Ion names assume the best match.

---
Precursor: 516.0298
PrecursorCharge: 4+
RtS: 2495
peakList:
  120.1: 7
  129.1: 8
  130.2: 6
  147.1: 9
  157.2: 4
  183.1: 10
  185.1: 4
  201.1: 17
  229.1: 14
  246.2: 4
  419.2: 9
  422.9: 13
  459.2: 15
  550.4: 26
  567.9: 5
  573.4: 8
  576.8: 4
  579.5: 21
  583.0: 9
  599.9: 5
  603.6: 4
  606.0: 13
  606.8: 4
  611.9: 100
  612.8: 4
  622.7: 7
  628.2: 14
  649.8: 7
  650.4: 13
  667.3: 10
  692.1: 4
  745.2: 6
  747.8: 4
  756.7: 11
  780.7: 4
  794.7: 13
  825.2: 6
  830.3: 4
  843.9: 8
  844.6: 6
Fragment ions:
147.1 y1
246.2 y2
745.2 y6
844.6 y7
422.9 y7++
628.2 y11++
419.2 y11+++
692.1 y12++
756.7 y13++
825.2 y14++
611.9 y16+++
229.1 b2
794.7 b14++
129.1 y1-H2O
201.1 a2
550.4 b5 or y14+++
579.5 y10++ or y15+++
Candidate sequences:
  IDPSHEKPLAEVRDEVVK (0.99)
PTMs: none; Chemical formula: C90H149N25O30; Monoisotopic mass: 2060.0902 Da; Backbone bonds with an ion: 10 of 17; Residues the ladder does not order: I1-D2, P3-S4, P8-E11, R13-D14, E15-V16

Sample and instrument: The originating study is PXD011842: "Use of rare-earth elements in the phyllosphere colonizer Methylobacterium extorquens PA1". Sampled organism(s): Methylorubrum extorquens PA1. Sample conditions: strain: PA1; material: bacterial cells. The proteins underwent trypsin digestion. Instrument: Orbitrap Fusion (fragmentation by HCD). Expect fragment mass errors of up to 0.5 m/z.